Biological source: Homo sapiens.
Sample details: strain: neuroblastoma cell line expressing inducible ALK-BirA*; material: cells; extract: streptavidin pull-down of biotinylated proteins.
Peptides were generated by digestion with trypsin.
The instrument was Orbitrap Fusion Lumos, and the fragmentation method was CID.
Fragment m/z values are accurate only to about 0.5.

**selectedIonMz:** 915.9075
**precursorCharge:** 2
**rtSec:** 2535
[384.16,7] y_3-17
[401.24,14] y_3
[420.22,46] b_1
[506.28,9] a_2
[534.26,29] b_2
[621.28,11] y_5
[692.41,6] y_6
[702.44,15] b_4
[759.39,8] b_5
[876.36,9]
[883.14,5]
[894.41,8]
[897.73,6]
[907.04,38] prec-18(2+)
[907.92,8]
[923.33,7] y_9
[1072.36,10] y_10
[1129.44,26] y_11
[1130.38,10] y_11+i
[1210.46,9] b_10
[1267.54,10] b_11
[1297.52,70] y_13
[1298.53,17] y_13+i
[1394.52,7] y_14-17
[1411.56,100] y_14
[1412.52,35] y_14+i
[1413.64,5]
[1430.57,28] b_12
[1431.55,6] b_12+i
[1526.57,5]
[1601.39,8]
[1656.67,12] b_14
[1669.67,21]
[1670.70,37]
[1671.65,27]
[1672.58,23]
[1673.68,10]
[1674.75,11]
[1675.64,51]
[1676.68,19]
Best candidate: [TMTpro]-DNPAGC[Methylthio]SGSAGYPER, 0.99
Mods: a TMTpro tag on the N-terminus and methylthio (MMTS) blocking on C6
Molecular formula: C68[13C]7H116N20[15N]2O27S2
Precursor mass error: +0.4 ppm
Bond coverage: 10 of 14
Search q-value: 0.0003
From protein: NHS-like protein 2 (NHSL2, Q5HYW2)
Location: 446-460
Organism: Homo sapiens
Neutral mass: 1829.800 Da